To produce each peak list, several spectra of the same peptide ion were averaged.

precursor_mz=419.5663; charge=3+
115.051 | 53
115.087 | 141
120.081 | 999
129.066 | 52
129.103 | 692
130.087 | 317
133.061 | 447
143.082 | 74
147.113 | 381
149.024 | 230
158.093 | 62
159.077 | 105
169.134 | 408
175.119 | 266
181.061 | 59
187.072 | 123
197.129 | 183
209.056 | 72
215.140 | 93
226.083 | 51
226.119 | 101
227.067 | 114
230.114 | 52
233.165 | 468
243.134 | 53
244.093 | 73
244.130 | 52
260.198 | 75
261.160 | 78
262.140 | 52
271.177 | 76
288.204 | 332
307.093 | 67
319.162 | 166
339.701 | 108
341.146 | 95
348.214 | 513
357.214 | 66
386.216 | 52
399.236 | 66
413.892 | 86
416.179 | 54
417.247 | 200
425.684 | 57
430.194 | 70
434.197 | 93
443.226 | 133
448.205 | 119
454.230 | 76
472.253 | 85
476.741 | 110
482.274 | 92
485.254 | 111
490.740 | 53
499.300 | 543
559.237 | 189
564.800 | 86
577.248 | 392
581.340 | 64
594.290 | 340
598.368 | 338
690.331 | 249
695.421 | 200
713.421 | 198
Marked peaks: [(147.113, "y1 +K"), (260.198, "y2 +L"), (713.421, "y6"), (357.214, "y6(2+)"), (564.800, "y10(2+)"), (416.179, "b4"), (129.103, "y1-H2O"), (130.087, "y1-NH3"), (434.197, "b8-NH3(2+)"), (490.740, "b9-NH3(2+)"), (413.892, "prec-NH3(3+)"), (341.146, "internal-PEN"), (454.230, "internal-PENI")]
Proposed peptide: KGDDKPENILK
ID confidence: firm, 99%
Chemical formula: C54H93N15O19 | Intensity explained: 20% | Backbone bonds with an ion: 5 of 10 | Residues whose order the peaks leave open: G2-D4, P6-I9

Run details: The material is from Escherichia coli. The spectra were recorded with HCD fragmentation.